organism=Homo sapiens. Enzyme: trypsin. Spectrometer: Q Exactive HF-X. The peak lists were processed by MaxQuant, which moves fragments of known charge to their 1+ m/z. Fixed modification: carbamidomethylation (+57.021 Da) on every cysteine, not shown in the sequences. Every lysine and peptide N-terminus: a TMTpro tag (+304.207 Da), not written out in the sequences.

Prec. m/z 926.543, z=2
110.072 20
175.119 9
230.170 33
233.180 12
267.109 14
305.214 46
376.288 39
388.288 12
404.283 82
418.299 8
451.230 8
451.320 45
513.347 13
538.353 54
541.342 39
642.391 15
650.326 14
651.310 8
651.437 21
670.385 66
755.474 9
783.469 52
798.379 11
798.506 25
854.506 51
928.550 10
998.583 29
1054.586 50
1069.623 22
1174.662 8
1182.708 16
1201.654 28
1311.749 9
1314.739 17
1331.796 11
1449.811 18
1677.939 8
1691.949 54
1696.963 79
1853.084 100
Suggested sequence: VHELAAEFISK [99%]
PTMs: only the fixed ones
Elemental formula: C73[13C]14H140N16[15N]4O23
Calculated monoisotopic mass: 1851.0751 Da
Bonds covered: 9 of 10
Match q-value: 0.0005
Source protein: Titin (TTN, Q8WZ42)
Residues: 13474-13484
Protein's organism: Homo sapiens
Observed mass: 1851.071 Da
Stretches of unproven order: A6-E7
Annotation: 110.072 imm H; 267.109 internal-HE; 305.214 whole tag; 376.288 a1; 404.283 b1; 451.230 internal-HELA; 451.320 y1; 513.347 a2; 538.353 y2; 541.342 b2; 642.391 a3; 651.437 y3; 670.385 b3; 755.474 a4; 783.469 b4; 798.506 y4; 854.506 b5; 998.583 y6; 1054.586 b7; 1069.623 y7; 1182.708 y8; 1201.654 b8; 1311.749 y9; 1314.739 b9